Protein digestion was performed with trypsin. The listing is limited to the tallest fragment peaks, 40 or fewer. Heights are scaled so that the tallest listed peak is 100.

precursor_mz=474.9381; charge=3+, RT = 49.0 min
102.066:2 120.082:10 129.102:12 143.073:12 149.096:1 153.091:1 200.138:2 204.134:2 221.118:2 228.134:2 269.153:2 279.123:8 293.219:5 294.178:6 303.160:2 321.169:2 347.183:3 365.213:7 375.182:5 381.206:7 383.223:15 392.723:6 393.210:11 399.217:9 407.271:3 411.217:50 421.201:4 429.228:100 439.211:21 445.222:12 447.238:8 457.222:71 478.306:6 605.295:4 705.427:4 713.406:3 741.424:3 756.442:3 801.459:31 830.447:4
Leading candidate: AKFEELNLALFK
Conf.: 0.90
Other contenders: nothing close
Modifications: none; Molecular formula: C68H107N15O18; Calculated monoisotopic mass: 1421.7919 Da; Precursor mass error: +0.4 ppm; Matched intensity: 11%; Bonds covered: 6 of 11; Neutral mass: 1421.792 Da; Order not shown by the fragments: A1-K2, F3-E5, N7-L8, F11-K12
Peak identities:
* 120.08 = imm F
* 129.10 = y1-H2O
* 200.14 = b2
* 204.13 = y3^2
* 294.18 = y2
* 407.27 = y3
* 478.31 = y4
* 605.30 = b5
* 705.43 = y6